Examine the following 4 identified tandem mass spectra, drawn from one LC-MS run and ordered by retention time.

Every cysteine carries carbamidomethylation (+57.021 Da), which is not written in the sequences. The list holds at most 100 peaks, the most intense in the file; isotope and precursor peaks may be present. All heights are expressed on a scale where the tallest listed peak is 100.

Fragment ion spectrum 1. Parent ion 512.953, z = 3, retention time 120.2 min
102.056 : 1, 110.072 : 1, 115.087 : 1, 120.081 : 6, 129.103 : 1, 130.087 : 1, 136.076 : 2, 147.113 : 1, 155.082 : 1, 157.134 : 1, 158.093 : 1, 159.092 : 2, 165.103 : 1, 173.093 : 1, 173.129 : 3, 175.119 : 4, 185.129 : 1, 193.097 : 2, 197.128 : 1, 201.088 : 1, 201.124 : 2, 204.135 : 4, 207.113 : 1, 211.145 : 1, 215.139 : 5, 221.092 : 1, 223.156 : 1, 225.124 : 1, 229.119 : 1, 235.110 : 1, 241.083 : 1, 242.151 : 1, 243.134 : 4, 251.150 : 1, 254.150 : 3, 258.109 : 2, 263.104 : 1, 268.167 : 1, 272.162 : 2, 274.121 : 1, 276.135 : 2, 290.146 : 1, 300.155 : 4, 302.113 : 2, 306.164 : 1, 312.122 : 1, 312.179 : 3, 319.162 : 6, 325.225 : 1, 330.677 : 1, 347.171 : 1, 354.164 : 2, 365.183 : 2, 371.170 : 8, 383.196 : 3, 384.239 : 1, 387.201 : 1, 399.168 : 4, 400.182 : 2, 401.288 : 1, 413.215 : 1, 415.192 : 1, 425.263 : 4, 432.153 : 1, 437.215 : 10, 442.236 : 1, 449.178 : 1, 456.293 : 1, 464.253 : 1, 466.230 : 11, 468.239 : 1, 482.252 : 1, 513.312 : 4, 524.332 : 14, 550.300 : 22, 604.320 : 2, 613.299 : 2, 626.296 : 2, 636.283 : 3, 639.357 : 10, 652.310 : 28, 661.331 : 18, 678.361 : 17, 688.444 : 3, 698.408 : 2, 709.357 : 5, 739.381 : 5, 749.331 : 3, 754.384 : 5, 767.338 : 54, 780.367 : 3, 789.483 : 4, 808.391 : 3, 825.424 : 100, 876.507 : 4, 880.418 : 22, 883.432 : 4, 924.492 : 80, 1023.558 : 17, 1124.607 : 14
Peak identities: E immonium at 102.056; H immonium at 110.072; y1-NH3 at 158.093; TV-CO internal at 173.129; y1 at 175.119; TV internal at 201.124; a2 at 215.139; HI-CO internal at 223.156; b2-H2O at 225.124; b2 at 243.134; HI internal at 251.150; a3 at 272.162; b3 at 300.155; y7^2 at 413.215; y3 at 425.263; y4 at 524.332; y5 at 639.357; y7-NH3 at 808.391; y7 at 825.424; y8 at 924.492; y9 at 1023.558; y10 at 1124.607
Assignment: IEGLTVVGEDVHIR
Confidence: 99%
Likely interfering peptide: AAIDWFDGK, charge 2, m/z 511.75; its peaks: y1 at 147.113; y2 at 204.135; y3 at 319.162; y4 at 466.230; y5 at 652.310; y6 at 767.338; y7 at 880.418

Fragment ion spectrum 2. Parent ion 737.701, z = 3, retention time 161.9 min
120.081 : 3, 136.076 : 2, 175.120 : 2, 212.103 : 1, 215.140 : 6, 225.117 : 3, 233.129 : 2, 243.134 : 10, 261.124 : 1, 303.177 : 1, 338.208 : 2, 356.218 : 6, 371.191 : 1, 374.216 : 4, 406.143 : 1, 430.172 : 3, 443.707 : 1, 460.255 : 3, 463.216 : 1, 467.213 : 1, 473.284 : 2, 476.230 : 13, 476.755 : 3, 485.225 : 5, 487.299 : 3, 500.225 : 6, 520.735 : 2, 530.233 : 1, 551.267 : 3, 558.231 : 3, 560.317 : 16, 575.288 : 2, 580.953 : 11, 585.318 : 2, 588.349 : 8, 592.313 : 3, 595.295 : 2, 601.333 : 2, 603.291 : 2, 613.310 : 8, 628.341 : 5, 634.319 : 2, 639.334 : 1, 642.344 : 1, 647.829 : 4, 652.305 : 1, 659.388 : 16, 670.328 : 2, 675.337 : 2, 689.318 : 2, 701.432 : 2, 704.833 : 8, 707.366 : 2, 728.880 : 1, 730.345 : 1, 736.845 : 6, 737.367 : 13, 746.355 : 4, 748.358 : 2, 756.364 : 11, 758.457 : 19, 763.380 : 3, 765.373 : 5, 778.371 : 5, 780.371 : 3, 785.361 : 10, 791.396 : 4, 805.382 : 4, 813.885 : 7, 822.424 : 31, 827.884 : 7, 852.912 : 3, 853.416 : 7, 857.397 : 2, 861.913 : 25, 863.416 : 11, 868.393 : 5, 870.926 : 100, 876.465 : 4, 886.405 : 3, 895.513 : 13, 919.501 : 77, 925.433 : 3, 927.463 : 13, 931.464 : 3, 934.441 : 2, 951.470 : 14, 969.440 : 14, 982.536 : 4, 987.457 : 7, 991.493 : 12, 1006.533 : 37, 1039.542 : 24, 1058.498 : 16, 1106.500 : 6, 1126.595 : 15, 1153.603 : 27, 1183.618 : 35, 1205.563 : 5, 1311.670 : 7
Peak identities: F immonium at 120.081; Y immonium at 136.076; y1 at 175.120; b8^2 at 443.707; y9^2 at 460.255; y5 at 473.284; b9-H2O^2 at 485.225; b4 at 500.225; y6 at 560.317; a5 at 585.318; b5-H2O at 595.295; b11^2 at 603.291; b5 at 613.310; y7 at 659.388; b6 at 670.328; b7 at 785.361; b8-H2O at 868.393; b8 at 886.405; y9 at 919.501; b9-H2O at 969.440; b9 at 987.457; y10 at 1006.533; b10 at 1058.498; y11 at 1153.603; b11 at 1205.563
Assignment: HSFQIGDTTAFSPYVSGGIAR
Confidence: 99%

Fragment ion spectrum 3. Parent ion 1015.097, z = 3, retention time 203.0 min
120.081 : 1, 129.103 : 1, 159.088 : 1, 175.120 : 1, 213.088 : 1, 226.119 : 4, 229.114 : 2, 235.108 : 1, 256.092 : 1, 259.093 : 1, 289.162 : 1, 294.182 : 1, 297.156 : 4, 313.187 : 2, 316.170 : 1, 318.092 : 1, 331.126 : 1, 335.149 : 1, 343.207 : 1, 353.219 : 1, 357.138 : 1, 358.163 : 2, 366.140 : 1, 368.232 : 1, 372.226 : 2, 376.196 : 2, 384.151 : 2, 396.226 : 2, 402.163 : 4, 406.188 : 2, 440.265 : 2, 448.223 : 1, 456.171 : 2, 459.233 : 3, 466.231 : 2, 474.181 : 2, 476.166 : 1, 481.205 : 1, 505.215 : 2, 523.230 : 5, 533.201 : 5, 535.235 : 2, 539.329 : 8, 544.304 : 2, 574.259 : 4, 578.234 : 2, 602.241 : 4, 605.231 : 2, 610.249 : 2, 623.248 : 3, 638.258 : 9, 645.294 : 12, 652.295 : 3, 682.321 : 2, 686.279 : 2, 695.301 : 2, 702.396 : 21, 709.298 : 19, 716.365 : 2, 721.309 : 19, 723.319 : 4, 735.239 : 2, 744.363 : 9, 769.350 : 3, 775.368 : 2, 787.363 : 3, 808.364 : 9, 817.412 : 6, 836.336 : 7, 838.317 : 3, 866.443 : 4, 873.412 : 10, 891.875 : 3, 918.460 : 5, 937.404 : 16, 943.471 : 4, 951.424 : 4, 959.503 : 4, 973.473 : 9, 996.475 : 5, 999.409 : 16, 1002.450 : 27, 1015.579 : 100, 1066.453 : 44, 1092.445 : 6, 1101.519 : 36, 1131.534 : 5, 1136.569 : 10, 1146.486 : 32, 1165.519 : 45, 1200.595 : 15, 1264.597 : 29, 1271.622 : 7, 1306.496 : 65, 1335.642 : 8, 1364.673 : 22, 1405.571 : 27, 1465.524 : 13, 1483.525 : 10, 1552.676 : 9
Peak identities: F immonium at 120.081; y1 at 175.120; b3-H2O at 256.092; y3 at 289.162; PQA internal at 297.156; DDS internal at 318.092; GTGD internal at 331.126; VEE internal at 358.163; y4 at 376.196; PQAV internal at 396.226; b5-H2O at 456.171; y5-CH4SO at 459.233; b5 at 474.181; y5-H2O at 505.215; y5 at 523.230; y11-H2O^2 at 574.259; b6 at 602.241; y6 at 638.258; y7-CH4SO at 645.294; y7 at 709.298; y8-CH4SO at 744.363; y8 at 808.364; y9-CH4SO at 873.412; y9 at 937.404; y10-CH4SO at 1002.450; y10 at 1066.453; y11-CH4SO at 1101.519; y11 at 1165.519; y12-CH4SO at 1200.595; y12 at 1264.597; y13-CH4SO at 1271.622; y13 at 1335.642; b15-H2O at 1465.524; b15 at 1483.525
Assignment: GDTEAQSGTGDDSDFPQAVVEEVADM[+15.9949]SGGR
Confidence: 99%
Likely interfering peptide: ASDDSFVCFYDWEACR, charge 2, m/z 1014.40; its peaks: y2 at 335.149; y3 at 406.188; b5 at 476.166; y5 at 721.309; y6 at 836.336; y9 at 1306.496; y10 at 1405.571

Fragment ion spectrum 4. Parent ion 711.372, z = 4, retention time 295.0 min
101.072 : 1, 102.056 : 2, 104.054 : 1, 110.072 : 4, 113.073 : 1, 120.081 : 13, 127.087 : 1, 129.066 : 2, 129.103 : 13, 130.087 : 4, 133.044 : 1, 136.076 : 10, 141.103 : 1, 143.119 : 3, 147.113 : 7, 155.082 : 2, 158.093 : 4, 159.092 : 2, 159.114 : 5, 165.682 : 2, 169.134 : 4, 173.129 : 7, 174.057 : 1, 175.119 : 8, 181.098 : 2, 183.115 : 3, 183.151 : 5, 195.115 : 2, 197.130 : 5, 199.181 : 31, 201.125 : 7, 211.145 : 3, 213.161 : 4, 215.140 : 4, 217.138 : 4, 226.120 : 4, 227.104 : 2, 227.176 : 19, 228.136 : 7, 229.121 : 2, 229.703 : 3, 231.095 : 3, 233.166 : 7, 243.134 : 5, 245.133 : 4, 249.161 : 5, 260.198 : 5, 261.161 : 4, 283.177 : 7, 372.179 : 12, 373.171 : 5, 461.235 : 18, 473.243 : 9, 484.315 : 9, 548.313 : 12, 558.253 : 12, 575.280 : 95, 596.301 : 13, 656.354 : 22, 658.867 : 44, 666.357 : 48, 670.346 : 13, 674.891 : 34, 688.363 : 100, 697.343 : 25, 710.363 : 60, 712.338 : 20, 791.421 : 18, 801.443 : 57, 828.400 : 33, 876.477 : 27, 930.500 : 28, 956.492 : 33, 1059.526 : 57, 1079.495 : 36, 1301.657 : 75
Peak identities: Q immonium at 101.072; E immonium at 102.056; M immonium at 104.054; PG-CO internal at 127.087; y1-H2O at 129.103; y1-NH3 at 130.087; y1 at 147.113; PG internal at 155.082; a2 at 199.181; IE-CO internal at 215.140; LM-CO internal at 217.138; b2 at 227.176; LN internal at 228.136; IE internal at 243.134; LM internal at 245.133; PGK internal at 283.177; EIE internal at 372.179; y3-NH3 at 373.171; y4 at 461.235; b4 at 473.243; KIEI internal at 484.315; y5-NH3 at 558.253; y5 at 575.280; y6-H2O at 670.346; y6 at 688.363; y7 at 801.443; y8 at 930.500; y9 at 1059.526; y11 at 1301.657
Assignment: ILMDPGKDEGLMKIEIEEILNAQDK
Confidence: 90%

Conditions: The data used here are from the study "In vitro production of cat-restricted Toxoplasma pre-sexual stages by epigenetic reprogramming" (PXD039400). Organisms in this study: Homo sapiens and Toxoplasma gondii RH. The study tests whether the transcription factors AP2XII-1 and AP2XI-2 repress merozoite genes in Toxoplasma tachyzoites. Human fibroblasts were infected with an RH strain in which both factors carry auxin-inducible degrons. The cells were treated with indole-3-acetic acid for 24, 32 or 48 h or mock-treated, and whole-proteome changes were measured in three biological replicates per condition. Infected human fibroblasts were lysed in cell lysis buffer. Proteins were stacked on a NuPAGE gel and digested in-gel with trypsin. NanoLC-MS/MS used a 200 cm µPAC column, a 360-min gradient and a Q Exactive HF. The sample: strain: RH AP2XII-1 mAID / AP2XI-2 mAID; material: infected human foreskin fibroblast cells; genotype: AP2XII-1 and AP2XI-2 conditional double knockdown (auxin-inducible degron); treatment: indole-3-acetic acid (AP2 depletion); time: 48 h; medium: DMEM with 10% fetal bovine serum. Proteolysis: trypsin. Data acquired on Q Exactive HF.